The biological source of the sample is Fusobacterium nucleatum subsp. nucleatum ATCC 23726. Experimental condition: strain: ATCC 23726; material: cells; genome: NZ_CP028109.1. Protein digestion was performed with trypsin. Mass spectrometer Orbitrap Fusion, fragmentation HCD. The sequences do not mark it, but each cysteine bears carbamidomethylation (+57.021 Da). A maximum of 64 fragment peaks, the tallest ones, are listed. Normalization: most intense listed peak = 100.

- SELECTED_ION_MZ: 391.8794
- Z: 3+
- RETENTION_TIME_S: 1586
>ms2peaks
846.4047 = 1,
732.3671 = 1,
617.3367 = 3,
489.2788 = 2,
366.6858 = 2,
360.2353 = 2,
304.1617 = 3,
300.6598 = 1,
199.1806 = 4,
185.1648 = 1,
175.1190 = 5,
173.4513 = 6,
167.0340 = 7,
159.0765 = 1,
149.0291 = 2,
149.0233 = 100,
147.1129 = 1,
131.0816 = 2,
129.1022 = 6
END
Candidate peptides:
#1 IITGGN[+0.9840]QEGKR (prob. 0.90)
Monoisotopic mass: 1172.6150 Da | Explained intensity: 14% | Bonds covered: 6 of 10 | Organism: Fusobacterium nucleatum | Order not fixed by the main ion series: I1-T3, G9-K10
What each peak is: 175.1190 = y(1)+, 360.2353 = y(3)+, 489.2788 = y(4)+, 617.3367 = y(5)+, 732.3671 = y(6)+, 366.6858 = y(6)++, 846.4047 = y(8)+, 300.6598 = y(5)-NH3++, 199.1806 = a(2)+